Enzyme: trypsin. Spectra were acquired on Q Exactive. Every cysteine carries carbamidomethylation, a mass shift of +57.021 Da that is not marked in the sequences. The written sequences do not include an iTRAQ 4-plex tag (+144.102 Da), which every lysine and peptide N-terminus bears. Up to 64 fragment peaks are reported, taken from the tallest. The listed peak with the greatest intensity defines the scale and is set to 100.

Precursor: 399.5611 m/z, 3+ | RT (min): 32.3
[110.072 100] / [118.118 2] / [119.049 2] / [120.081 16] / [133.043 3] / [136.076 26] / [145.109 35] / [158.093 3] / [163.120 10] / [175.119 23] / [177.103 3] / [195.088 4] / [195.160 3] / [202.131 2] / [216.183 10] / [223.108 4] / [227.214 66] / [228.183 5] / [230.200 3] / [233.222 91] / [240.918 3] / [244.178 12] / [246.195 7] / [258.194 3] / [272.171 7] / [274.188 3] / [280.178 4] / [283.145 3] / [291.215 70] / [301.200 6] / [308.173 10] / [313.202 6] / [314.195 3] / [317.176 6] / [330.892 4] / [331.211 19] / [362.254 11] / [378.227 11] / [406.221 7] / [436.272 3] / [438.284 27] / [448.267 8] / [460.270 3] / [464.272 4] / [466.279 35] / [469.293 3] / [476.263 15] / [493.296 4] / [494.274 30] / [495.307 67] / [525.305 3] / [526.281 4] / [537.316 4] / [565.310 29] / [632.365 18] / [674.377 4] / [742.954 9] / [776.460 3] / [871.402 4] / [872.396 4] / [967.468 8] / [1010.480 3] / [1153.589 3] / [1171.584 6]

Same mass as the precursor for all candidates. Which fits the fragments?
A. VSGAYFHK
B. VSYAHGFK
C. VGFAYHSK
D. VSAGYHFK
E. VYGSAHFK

The answer is VSYAHGFK, option B. b and y ions matched in the spectrum: 3 for A, 8 for B, 4 for C, 4 for D and 3 for E.

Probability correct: 0.99
Peaks accounted for:
110.072  H immonium
120.081  F immonium
136.076  Y immonium
145.109  tag ion
195.088  internal HG
216.183  a1
244.178  b1
274.188  y1-NH3
291.215  y1
308.173  y4-NH3++
313.202  b2-H2O
331.211  b2
438.284  y2
466.279  a3
476.263  b3-H2O
494.274  b3
495.307  y3
537.316  a4
565.310  b4
632.365  y4